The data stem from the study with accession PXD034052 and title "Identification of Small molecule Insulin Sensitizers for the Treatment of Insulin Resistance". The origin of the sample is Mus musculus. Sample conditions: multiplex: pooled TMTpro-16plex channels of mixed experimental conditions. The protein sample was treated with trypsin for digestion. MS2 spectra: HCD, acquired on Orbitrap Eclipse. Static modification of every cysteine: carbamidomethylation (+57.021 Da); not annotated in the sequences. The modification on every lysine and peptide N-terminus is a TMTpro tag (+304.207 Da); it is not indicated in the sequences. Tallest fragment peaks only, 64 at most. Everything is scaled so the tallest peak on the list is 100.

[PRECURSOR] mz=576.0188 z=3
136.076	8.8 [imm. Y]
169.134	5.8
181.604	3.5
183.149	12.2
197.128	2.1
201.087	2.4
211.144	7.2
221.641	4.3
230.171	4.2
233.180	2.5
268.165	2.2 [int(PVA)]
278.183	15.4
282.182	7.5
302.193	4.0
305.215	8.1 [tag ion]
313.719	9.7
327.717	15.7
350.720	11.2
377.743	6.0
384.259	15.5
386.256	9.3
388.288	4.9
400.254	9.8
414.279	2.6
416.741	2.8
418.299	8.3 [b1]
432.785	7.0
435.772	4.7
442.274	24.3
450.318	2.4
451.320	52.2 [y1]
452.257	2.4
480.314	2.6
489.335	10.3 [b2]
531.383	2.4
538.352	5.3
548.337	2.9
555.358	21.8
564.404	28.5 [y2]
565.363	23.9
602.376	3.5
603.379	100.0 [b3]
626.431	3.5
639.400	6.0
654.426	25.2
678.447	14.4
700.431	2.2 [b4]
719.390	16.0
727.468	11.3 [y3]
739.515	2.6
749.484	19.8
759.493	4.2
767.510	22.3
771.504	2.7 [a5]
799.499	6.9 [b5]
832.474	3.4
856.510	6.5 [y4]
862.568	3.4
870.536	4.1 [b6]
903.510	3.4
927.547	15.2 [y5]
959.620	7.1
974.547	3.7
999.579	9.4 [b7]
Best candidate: LANPVAEYLK, 99%
Mods: only the fixed ones
Molecular formula: C68[13C]14H134N14[15N]4O21
Calculated monoisotopic mass: 1725.0322 Da
Precursor error: +1.4 ppm
Bond coverage: 9 of 9
Protein's organism: Mus musculus
Neutral mass: 1725.035 Da
Specificity: one end was not made by the enzyme
Order not fixed by the main ion series: none